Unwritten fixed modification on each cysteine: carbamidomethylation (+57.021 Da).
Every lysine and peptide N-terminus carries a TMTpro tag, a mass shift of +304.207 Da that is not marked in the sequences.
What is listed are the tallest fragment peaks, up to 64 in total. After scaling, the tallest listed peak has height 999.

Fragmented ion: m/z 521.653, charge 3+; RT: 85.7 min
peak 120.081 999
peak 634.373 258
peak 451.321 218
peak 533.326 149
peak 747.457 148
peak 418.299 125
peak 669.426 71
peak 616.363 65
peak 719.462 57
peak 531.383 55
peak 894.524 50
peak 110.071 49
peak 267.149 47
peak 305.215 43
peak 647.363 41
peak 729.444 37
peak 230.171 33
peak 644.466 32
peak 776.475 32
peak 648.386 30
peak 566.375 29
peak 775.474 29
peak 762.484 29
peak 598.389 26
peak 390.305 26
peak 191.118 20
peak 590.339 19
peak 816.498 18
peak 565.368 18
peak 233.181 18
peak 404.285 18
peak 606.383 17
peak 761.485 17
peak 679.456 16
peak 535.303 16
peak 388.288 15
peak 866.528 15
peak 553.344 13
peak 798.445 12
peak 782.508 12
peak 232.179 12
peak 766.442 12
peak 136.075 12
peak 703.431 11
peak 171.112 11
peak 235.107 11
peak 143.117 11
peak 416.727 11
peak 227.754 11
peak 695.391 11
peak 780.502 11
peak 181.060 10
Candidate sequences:
1) LDTIFFAK (prob. 95%)
Modified residues: only the fixed ones
Chemical formula: C63[13C]14H121N11[15N]4O18
Matched intensity: 75%
Backbone bonds with an ion: 6 of 7
Measured neutral mass: 1561.937 Da
Order taken from the database: F6-A7
Annotated peaks: 120.081 imm F | 305.215 tag ion | 390.305 a1 | 418.299 b1 | 451.321 y1 | 533.326 b2 | 606.383 a3 | 616.363 b3-H2O | 634.373 b3 | 669.426 y3 | 719.462 a4 | 729.444 b4-H2O | 747.457 b4 | 816.498 y4 | 866.528 a5 | 894.524 b5

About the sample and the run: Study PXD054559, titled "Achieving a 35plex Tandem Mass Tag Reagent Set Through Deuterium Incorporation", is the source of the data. Source species: Homo sapiens. Sample conditions: material: cells. The peptides result from digestion with trypsin. Fragmentation type: HCD.